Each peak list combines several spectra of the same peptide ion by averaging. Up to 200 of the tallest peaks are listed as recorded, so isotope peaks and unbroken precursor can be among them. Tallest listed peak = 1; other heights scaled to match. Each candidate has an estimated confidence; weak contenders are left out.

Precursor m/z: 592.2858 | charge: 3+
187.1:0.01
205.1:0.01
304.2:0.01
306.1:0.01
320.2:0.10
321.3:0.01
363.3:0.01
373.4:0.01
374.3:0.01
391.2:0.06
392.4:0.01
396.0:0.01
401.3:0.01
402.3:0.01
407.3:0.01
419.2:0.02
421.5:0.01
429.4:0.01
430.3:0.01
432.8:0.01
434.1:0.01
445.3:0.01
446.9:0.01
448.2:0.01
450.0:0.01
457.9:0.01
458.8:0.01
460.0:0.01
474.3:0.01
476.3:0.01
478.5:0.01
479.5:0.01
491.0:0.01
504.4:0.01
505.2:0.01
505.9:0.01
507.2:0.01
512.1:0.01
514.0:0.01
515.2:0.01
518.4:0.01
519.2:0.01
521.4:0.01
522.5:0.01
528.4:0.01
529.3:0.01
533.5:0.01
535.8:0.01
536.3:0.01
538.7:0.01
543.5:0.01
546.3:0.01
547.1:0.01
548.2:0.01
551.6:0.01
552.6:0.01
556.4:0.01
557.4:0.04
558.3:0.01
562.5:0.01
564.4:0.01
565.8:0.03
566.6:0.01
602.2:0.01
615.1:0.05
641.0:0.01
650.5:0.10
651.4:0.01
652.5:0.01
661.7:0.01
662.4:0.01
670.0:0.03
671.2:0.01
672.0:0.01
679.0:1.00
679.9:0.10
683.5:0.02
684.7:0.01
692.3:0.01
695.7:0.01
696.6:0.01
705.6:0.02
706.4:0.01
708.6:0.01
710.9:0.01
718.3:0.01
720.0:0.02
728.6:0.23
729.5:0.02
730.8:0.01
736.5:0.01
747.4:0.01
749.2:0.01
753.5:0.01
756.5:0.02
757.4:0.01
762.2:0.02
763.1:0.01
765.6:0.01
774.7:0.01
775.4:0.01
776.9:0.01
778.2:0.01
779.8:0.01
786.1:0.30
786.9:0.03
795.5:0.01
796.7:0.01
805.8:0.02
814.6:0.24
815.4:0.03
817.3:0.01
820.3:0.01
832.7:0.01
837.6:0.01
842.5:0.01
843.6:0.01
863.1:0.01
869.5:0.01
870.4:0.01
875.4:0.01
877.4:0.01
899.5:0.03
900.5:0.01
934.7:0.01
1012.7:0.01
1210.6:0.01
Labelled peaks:
- y9, 899.5
- y11^2+, 557.4
- y12^2+, 615.1
- y13^2+, 650.5
- y14^2+, 679.0
- y15^2+, 728.6
- y16^2+, 786.1
- y17^2+, 814.6
- b3, 320.2
- b4, 419.2
- y14-H2O^2+, 670.0
- b14-H2O^2+, 683.5
- a4, 391.2
- y9 M+1, 900.5
Peptide matches:
1. FGDVGADTLGHIAEACAK 0.99
Formula: C76H119N21O26S | Calculated monoisotopic mass: 1773.8356 Da | Matched intensity: 69% | Backbone bonds with an ion: 8 of 17 | Protein match: Phosphopentomutase (deoB, P0A6K6) | Stretches of unproven order: T8-L9, G10-K18

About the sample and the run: Sample: Escherichia coli. Fragmented by CID. Expect fragment mass errors of up to 0.5 m/z.